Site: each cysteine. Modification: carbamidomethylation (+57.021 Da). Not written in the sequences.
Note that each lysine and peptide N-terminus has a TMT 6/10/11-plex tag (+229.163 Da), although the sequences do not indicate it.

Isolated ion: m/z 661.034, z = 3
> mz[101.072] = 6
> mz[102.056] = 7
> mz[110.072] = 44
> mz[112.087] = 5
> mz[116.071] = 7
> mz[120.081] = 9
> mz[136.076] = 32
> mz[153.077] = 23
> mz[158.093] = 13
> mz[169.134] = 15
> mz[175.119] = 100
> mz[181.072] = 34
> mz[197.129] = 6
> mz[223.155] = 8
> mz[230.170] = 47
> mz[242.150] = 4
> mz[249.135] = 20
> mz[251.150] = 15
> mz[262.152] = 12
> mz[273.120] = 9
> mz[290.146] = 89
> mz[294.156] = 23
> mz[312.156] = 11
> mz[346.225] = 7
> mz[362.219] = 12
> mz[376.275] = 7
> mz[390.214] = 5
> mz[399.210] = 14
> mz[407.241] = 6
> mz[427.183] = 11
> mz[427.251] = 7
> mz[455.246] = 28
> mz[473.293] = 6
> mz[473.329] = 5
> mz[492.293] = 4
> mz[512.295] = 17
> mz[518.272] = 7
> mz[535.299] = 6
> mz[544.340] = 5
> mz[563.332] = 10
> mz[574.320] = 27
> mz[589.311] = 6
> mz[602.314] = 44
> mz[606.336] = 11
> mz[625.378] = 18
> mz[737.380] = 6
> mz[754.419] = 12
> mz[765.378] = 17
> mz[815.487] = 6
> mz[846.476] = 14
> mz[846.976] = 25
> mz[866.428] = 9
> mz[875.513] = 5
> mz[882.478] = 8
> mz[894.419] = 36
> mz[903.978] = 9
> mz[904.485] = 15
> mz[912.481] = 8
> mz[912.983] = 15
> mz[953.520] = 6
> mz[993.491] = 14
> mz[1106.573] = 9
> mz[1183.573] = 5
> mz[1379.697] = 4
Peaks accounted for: y(1) 175.119; y(2) 290.146; y(5) 875.513; y(7)(2+) 544.340; b(3) 455.246; b(4) 602.314; b(5) 765.378; b(6) 894.419; b(7) 993.491; b(8) 1106.573; b(11)(2+) 846.476; y(1)-17 158.093; y(2)-17 273.120; a(3) 427.251; a(4) 574.320; a(5) 737.380; a(6) 866.428; int KD 473.293; Imm-E 102.056; Imm-R-17 112.087; Imm-F 120.081; Imm-Y 136.076; tag ion 230.170; b(11)(2+) 13C 846.976
ID: D(-h2o)AGFYEVILKDDR
Confidence: 85%
Lower-ranked matches: none of these [15%]
Mods: dehydration on D1
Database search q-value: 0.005
Taxon: Mus musculus
Order taken from the database: D1-G3, L9-D11

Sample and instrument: Taxon: Mus musculus. The protease used was trypsin. These are HCD spectra acquired on Q Exactive.